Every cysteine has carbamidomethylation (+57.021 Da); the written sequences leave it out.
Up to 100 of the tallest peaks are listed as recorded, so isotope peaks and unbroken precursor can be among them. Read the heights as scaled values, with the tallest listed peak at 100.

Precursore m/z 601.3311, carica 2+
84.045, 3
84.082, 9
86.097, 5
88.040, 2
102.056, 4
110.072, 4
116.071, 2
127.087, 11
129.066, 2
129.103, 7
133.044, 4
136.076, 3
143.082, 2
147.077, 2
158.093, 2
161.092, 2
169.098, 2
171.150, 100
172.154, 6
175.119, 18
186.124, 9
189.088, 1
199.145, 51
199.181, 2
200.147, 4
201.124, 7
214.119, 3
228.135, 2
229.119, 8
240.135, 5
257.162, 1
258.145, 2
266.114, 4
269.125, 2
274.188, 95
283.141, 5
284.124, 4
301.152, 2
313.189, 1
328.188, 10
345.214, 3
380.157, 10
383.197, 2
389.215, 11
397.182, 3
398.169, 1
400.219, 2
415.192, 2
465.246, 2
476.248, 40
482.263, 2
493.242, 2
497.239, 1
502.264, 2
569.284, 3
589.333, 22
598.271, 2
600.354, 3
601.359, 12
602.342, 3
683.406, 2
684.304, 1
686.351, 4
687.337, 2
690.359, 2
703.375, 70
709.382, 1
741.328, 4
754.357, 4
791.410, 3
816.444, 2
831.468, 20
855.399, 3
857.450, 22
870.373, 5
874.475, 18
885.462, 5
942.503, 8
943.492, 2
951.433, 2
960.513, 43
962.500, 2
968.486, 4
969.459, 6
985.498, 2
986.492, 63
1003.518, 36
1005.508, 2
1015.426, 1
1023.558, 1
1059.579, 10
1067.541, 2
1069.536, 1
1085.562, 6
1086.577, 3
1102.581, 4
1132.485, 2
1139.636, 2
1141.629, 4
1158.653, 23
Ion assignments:
ion	m/z
y1+ +R	175.119
y2+ +V	274.188
y3+ +D	389.215
y4+ +S	476.248
y5+ +L	589.333
y6+ +N	703.375
y7+ +K(carb)	874.475
y8+ +E	1003.518
y8++	502.264
y9+ +V	1102.581
b2+ +VV	199.145
b3+ +E	328.188
y1-NH3+	158.093
y2-NH3+	257.162
y6-NH3+	686.351
y7-NH3+	857.450
y8-NH3+	986.492
y9-NH3+	1085.562
b4-NH3+	482.263
a2+	171.150
internal-LS	201.124
internal-NL	228.135
internal-VE	229.119
internal-EK(carb)-H2O	283.141
internal-EK(carb)	301.152
internal-EK(carb)N-H2O	397.182
internal-VEK(carb)	400.219
internal-EK(carb)N	415.192
immonium E-H2O	84.045
immonium L/I	86.097
immonium D	88.040
immonium E	102.056
a2+ isotope	172.154
b2+ isotope	200.147
ID: VVEK(carb)NLSDVR (strong, 90%)
Molecular formula: C50H88N16O18 | Mass error: +1.2 ppm | Explained intensity: 68% | Backbone bonds with an ion: 9 of 9 | Precursor neutral mass: 1200.648 Da

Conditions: The sample was obtained from Enterobacter cloacae. Sample details: strain: ATCC 23355; material: cell lysate; extract: streptavidin enrichment of click-labelled proteins. Cleavage enzyme: trypsin. Recorded on Q Exactive Plus. These are deconvoluted peaks, so an ion of higher charge, the precursor included, can appear at its 1+ m/z.